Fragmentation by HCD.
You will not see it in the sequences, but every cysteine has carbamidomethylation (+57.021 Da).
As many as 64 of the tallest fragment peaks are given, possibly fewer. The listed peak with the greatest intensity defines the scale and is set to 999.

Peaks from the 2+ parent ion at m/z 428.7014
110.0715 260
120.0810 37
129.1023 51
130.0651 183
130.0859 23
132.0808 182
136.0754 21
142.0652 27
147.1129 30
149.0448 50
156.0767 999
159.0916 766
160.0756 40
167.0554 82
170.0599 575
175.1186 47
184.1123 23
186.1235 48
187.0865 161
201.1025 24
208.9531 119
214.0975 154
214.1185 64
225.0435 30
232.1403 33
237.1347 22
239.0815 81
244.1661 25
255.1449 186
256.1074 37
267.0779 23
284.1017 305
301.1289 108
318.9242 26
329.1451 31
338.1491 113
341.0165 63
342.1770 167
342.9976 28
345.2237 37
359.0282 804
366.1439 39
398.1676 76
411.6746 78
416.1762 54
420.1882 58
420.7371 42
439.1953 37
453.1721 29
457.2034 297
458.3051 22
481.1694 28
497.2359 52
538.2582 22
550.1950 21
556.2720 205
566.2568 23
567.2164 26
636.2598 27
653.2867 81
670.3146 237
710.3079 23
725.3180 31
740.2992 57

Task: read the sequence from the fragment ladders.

Neutral mass 855.388 Da (precursor m/z 428.7014, 2+).

y ions in order from the C-terminus, measured from water plus a proton (19.018):
y1 156.0767: +137.0589 = H
y2 255.1449: +99.0682 = V
y3 342.1770: +87.0321 = S
y4 457.2034: +115.0264 = D
y5 556.2720: +99.0686 = V
y6 670.3146: +114.0426 = N
Interval from the last y ion to the full peptide (MH+): 186.08 = W

So the match is WNVDSVH, and its mass works out to 855.388 Da.

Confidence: 99%
Identified fragments: 156.0767 [y1], 159.0916 [immonium W], 284.1017 [b2-17], 457.2034 [y4], 110.0715 [immonium H], 670.3146 [y6], 556.2720 [y5], 255.1449 [y2], 342.1770 [y3], 301.1289 [b2], 653.2867 [y6-17], 214.1185 [int NV], 420.1882 [prec-17(2+)], 416.1762 [int NVDS], 186.1235 [int NV-28], 439.1953 [y4-18], 329.1451 [int NVD], 237.1347 [y2-18], 538.2582 [y5-18]